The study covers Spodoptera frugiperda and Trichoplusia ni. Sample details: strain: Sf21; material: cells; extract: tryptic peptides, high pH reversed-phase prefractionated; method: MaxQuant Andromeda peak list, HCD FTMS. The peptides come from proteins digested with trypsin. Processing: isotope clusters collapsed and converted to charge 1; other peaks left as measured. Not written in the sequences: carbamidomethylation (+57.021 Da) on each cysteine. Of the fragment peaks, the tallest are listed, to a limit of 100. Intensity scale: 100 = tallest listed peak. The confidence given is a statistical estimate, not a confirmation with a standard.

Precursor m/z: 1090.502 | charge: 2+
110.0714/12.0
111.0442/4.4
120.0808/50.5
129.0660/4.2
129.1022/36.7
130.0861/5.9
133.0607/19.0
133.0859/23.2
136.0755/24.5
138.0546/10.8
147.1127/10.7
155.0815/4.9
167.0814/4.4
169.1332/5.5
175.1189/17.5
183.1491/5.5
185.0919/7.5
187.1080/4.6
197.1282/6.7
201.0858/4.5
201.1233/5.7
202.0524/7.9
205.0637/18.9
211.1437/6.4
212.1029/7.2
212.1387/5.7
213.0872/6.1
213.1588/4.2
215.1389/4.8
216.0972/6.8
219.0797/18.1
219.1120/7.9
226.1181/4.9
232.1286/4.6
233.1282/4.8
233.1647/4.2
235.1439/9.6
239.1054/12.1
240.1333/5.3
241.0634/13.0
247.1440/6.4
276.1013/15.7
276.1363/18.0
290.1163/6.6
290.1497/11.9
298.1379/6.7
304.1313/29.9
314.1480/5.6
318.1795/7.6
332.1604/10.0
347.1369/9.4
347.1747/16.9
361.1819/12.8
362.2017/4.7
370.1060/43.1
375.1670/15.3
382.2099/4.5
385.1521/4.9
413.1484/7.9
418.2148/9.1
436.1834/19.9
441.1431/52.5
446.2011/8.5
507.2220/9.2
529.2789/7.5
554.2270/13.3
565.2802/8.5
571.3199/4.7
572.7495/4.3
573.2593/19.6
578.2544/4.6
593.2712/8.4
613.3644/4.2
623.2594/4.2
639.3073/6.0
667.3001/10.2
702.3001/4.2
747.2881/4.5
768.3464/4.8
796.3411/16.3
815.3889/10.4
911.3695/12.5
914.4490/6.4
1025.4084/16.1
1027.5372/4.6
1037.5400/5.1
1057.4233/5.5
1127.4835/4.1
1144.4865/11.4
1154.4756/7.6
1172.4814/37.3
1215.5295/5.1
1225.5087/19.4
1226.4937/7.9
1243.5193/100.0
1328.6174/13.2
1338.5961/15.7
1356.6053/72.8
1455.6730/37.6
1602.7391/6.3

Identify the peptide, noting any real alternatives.
SVLDDHEDNFAIVFAAM(ox)GVN - confident, 99%

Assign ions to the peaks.
110.0714 -> imm. H; 120.0808 -> imm. F; 133.0607 -> y1; 187.1080 -> b2; 232.1286 -> y2; 276.1013 -> int. AM(ox)G; 290.1163 -> int. AAM(ox); 290.1497 -> int. FAA; 304.1313 -> int. M(ox)GV; 318.1795 -> int. VFA; 347.1369 -> int. AAM(ox)G; 375.1670 -> int. AM(ox)GV; 436.1834 -> y4; 507.2220 -> y5; 578.2544 -> y6; 639.3073 -> a6; 667.3001 -> b6; 768.3464 -> a7; 796.3411 -> b7; 911.3695 -> b8; 1025.4084 -> b9; 1144.4865 -> a10; 1154.4756 -> b10-H2O; 1172.4814 -> b10; 1215.5295 -> a11; 1225.5087 -> b11-H2O; 1226.4937 -> b11-NH3; 1243.5193 -> b11; 1338.5961 -> b12-H2O; 1356.6053 -> b12; 1455.6730 -> b13; 1602.7391 -> b14